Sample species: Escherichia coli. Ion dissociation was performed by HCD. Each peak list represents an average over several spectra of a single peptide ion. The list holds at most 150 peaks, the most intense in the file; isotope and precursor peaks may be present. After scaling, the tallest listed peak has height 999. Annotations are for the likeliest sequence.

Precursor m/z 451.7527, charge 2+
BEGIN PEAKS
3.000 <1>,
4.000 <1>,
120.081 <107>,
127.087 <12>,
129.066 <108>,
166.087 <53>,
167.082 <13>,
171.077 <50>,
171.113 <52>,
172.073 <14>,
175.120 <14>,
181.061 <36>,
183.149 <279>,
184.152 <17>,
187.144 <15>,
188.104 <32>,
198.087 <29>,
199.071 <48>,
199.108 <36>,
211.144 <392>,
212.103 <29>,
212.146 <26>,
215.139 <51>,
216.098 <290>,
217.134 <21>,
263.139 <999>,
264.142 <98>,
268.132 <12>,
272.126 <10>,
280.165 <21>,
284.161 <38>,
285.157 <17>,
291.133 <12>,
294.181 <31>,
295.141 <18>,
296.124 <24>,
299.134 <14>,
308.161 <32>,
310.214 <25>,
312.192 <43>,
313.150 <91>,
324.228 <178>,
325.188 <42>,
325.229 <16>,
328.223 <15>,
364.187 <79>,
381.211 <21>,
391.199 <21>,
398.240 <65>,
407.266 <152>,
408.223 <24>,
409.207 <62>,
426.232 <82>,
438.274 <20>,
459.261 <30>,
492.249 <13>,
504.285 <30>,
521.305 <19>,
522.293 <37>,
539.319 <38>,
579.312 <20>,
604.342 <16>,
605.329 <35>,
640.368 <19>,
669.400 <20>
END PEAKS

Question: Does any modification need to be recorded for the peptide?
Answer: None.

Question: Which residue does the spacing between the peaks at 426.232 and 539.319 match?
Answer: The observed gap, 113.087, agrees with the residue mass of leucine or isoleucine (L/I), 113.084.

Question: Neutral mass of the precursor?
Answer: Result 901.491 Da; calc: (m/z − 1.00728) × 2.

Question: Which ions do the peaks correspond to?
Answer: 166.087 y1+, 263.139 y2+, 364.187 y3+, 216.098 b2+, 313.150 b3+, 426.232 b4+, 539.319 b5+, 640.368 b6+, 459.261 y4-H2O+, 669.400 y6-H2O+, 198.087 b2-H2O+, 199.071 b2-NH3+, 295.141 b3-H2O+, 296.124 b3-NH3+, 408.223 b4-H2O+, 409.207 b4-NH3+, 521.305 b5-H2O+, 522.293 b5-NH3+, 188.104 a2+, 285.157 a3+, 398.240 a4+, 171.113 int TP-CO, 183.149 int PL-CO, 187.144 int LT-CO, 199.108 int TP, 211.144 int PL, 212.103 int NP, 215.139 int LT, 294.181 int LTP-H2O, 310.214 int LLT-H2O, 312.192 int LTP, 324.228 int PLL, 325.188 int NPL, 328.223 int LLT, 438.274 int NPLL, 120.081 F immonium, 184.152 int PL-CO isotope, 212.146 int PL isotope, 264.142 y2+ isotope, 325.229 int PLL isotope

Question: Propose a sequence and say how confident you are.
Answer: TNPLLTPF - firm, 99%

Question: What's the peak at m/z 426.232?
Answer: m/z 426.232 is due to b4+, that is, the first 4 residues (TNPL), charge 1+.